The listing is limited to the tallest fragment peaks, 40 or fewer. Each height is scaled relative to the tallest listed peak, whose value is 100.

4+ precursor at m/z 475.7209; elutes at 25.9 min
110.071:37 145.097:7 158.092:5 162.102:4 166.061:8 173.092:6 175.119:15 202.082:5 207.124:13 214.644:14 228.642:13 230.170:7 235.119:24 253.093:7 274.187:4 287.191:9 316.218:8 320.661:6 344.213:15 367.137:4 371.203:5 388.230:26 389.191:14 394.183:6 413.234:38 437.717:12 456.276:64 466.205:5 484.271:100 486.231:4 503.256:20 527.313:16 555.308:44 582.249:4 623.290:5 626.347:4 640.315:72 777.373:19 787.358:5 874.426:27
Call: [+229.1629]-GGS[+79.9663]AAATSNPHHDNVR
Certainty: 0.99
Error: -2.2 ppm
Backbone bonds with an ion: 10 of 15
Taxon: Homo sapiens
Measured neutral mass: 1898.854 Da
Fragment annotation: 175.12: y1+; 274.19: y2+; 388.23: y3+; 503.26: y4+; 640.32: y5+; 320.66: y5++; 777.37: y6+; 389.19: y6++; 874.43: y7+; 437.72: y7++; 287.19: b1+; 344.21: b2+; 582.25: b4+; 158.09: y1-NH3+; 371.20: y3-NH3+; 486.23: y4-NH3+; 623.29: y5-NH3+; 413.23: b3-H3PO4+; 484.27: b4-H3PO4+; 555.31: b5-H3PO4+; 626.35: b6-H3PO4+; 316.22: a2+; 145.10: int(AT-CO); 173.09: int(AT); 202.08: int(SN); 207.12: int(PH-CO); 235.12: int(PH); 253.09: int(HD); 367.14: int(HDN); 466.21: int(HDNV); 110.07: imm(H); 230.17: whole tag

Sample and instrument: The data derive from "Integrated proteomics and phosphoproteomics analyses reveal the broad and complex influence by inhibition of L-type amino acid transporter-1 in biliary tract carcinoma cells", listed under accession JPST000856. Source species: Homo sapiens. Sample conditions: strain: KKU-100; material: biliary tract cancer cells; extract: IMAC phosphopeptide enrichment. Peptides were generated by digestion with trypsin. What were the spectra measured on? Q Exactive.